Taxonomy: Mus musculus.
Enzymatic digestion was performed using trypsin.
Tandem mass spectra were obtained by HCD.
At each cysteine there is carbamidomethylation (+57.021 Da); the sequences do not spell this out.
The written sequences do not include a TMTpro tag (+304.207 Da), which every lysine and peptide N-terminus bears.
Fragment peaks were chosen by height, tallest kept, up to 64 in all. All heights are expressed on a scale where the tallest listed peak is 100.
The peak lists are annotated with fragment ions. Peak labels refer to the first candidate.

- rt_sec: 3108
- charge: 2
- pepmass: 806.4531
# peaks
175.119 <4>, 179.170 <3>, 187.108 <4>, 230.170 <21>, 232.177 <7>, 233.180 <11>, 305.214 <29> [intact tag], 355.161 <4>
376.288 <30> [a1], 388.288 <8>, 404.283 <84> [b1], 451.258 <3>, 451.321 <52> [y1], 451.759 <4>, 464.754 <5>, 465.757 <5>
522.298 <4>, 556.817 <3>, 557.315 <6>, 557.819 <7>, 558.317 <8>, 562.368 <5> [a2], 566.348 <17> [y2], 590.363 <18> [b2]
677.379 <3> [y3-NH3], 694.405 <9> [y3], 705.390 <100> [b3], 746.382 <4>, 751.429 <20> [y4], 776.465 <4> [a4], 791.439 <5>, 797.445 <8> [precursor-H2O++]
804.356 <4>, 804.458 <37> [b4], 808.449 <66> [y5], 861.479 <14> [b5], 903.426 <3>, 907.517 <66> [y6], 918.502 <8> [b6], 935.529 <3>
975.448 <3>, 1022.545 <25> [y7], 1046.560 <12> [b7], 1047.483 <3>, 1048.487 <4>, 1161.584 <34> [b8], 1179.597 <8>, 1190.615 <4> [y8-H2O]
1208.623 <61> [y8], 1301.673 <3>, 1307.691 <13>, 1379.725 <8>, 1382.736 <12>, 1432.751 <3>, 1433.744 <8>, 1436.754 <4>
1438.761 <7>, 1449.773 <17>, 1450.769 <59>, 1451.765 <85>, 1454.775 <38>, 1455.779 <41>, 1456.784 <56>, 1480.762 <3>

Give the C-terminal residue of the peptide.
Lysine, K.

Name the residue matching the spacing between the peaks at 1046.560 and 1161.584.
Difference 115.024, in line with aspartate (D) (residue mass 115.027).

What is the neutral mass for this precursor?
Neutral mass = 2 × (m/z − 1.00728) = 1610.892 Da.

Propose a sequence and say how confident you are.
VWDVGGQDK (prob. 99%)

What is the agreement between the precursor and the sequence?
Calculated m/z: 806.4530; error: +0.2 ppm.

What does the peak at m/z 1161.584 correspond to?
What appears at m/z 1161.584 is b8, namely the first 8 residues (VWDVGGQD), charge 1+.

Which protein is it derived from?
ADP-ribosylation factor 1 (Arf1, P84078), residues 65 to 73 (not unique: other genes encoding it, 5).